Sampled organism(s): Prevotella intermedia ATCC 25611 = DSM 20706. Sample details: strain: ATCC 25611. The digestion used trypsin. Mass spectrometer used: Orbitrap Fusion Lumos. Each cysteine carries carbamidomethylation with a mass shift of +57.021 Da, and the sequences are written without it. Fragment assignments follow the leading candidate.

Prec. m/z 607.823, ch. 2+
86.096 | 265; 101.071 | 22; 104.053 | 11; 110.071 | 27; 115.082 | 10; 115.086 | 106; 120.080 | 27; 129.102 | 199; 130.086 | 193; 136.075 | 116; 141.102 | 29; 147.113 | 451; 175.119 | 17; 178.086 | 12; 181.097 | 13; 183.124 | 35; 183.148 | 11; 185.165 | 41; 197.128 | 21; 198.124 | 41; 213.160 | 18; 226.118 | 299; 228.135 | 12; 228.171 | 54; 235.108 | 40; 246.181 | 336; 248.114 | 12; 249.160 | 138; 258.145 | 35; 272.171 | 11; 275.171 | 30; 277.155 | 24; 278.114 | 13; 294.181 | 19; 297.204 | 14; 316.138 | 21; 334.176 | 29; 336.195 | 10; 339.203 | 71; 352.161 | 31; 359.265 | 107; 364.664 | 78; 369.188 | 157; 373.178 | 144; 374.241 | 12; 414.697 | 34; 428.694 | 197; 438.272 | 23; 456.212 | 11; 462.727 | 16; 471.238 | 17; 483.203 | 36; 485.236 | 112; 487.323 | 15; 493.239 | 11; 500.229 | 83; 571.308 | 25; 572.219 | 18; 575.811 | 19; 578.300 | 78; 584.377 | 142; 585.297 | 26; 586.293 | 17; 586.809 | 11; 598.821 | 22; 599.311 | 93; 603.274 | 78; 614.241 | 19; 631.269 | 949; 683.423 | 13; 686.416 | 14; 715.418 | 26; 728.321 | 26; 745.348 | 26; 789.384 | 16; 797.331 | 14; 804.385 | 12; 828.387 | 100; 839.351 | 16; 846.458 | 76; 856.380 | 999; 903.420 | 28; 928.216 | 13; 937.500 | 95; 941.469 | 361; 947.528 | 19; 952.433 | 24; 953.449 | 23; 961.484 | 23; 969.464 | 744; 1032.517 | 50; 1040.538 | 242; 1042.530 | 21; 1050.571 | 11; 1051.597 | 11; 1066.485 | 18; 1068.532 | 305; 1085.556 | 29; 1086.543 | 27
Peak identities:
* 147.113 = y1+
* 246.181 = y2+
* 359.265 = y3+
* 487.323 = y4+
* 584.377 = y5+
* 715.418 = y6+
* 846.458 = y7+
* 961.484 = y8+
* 1032.517 = y9+
* 183.124 = b1+
* 369.188 = b3+
* 500.229 = b4+
* 631.269 = b5+
* 316.138 = b5++
* 728.321 = b6+
* 364.664 = b6++
* 856.380 = b7+
* 428.694 = b7++
* 969.464 = b8+
* 485.236 = b8++
* 1068.532 = b9+
* 129.102 = y1-H2O+
* 130.086 = y1-NH3+
* 228.171 = y2-H2O+
* 352.161 = b3-NH3+
* 483.203 = b4-NH3+
* 614.241 = b5-NH3+
* 839.351 = b7-NH3+
* 952.433 = b8-NH3+
* 603.274 = a5+
* 828.387 = a7+
* 941.469 = a8+
* 1040.538 = a9+
* 598.821 = p-H2O++
* 599.311 = p-NH3++
* 185.165 = int LV-CO
* 198.124 = int PQ-CO
* 213.160 = int LV
* 226.118 = int PQ
* 339.203 = int PQL
* 438.272 = int PQLV
* 86.096 = immonium L/I
* 101.071 = immonium Q
* 104.053 = immonium M
Peptide candidates:
1. (+26)-RADMMPQLVK	80%
Measured neutral mass: 1213.631 Da